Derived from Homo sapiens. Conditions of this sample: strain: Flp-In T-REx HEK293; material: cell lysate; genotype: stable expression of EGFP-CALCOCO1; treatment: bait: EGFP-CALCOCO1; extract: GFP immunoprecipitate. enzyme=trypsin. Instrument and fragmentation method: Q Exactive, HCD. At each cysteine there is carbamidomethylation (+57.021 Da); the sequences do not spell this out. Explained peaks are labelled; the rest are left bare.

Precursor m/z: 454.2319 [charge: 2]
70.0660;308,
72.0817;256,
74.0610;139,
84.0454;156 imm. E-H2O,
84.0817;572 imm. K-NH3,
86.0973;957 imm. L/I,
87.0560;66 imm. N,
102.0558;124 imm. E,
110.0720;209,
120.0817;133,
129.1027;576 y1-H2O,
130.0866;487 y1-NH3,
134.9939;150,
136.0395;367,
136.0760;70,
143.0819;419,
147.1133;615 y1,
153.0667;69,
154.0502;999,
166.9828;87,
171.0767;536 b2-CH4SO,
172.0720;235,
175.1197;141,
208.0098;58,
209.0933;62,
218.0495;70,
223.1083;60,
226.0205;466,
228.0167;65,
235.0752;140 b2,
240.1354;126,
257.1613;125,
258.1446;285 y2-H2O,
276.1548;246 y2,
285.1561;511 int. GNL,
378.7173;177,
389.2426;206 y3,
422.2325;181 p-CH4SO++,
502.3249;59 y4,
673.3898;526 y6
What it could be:
  SM(ox)GNLLEK [confident, 99%]
Chemical formula: C37H66N10O14S | Theoretical neutral mass: 906.4481 Da | Intensity explained: 57% | Bonds covered: 5 of 7 | Protein's organism: Homo sapiens